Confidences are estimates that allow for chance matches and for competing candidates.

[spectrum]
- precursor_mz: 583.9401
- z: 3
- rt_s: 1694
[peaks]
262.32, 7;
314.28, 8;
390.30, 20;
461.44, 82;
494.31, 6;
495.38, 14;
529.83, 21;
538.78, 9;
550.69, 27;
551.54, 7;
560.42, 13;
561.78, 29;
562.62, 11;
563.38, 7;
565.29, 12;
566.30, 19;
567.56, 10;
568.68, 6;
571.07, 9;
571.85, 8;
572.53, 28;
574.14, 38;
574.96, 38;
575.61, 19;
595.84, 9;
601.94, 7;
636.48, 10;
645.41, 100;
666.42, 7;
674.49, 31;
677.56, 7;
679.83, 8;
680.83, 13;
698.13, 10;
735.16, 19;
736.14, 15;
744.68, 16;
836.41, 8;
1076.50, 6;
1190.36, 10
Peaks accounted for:
* 262.32 = y(2)
* 390.30 = y(3)
* 461.44 = y(4)
* 560.42 = y(5)
* 674.49 = y(6)
* 679.83 = y(13)(2+)
* 744.68 = y(14)(2+)
* 563.38 = b(5)
* 1076.50 = b(10)
* 538.78 = b(10)(2+)
* 595.84 = b(11)(2+)
* 645.41 = b(12)(2+)
* 680.83 = b(13)(2+)
* 494.31 = b(9)-H2O(2+)
* 529.83 = b(10)-H2O(2+)
* 636.48 = b(12)-H2O(2+)
Leading candidate: VYENGPEESANVAQSR 0.99
Explained intensity: 50%; Bond coverage: 8 of 15; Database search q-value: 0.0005; Observed mass: 1748.798 Da

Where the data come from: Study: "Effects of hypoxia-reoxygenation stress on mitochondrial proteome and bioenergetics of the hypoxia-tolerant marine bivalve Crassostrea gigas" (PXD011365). The sample material stems from Magallana gigas. Recorded for this sample: material: gill mitochondria. Digestion enzyme: trypsin. These are CID spectra. Expect fragment mass errors of up to 0.5 m/z.